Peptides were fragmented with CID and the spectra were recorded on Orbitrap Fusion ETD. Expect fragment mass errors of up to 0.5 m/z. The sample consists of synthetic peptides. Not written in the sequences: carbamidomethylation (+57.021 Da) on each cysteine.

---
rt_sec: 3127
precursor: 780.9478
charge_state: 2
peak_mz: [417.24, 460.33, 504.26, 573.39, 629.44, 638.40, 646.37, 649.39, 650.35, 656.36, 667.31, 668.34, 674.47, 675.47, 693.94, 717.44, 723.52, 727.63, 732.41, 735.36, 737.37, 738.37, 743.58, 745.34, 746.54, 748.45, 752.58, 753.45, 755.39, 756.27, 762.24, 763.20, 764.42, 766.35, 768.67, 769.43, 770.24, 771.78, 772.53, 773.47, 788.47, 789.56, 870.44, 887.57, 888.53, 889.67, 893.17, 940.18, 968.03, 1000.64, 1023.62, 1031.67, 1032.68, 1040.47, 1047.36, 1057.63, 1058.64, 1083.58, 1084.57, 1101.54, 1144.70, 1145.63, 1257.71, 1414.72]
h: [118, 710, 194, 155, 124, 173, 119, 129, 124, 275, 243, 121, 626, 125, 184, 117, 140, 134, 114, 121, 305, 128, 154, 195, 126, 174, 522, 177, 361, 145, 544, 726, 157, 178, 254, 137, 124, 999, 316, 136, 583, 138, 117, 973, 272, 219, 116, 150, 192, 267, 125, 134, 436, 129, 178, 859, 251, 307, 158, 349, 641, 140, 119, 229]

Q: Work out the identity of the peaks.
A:
  417.24 b4
  460.33 y4
  504.26 b5
  573.39 y5
  629.44 y12++
  646.37 a7
  656.36 b7-H2O
  674.47 y6
  675.47 y6 isotope
  693.94 y13++
  737.37 y14++
  755.39 b8-H2O
  756.27 b8-H2O isotope
  771.78 parent-H2O++
  788.47 y7
  789.56 y7 isotope
  870.44 b9-NH3
  887.57 y8
  888.53 y8 isotope
  1000.64 y9
  1057.63 y10
  1058.64 y10 isotope
  1083.58 b11-H2O
  1101.54 b11
  1144.70 y11
  1145.63 y11 isotope
  1257.71 y12
  1414.72 b14

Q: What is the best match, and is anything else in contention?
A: SSELSGLVNTISILK [confident]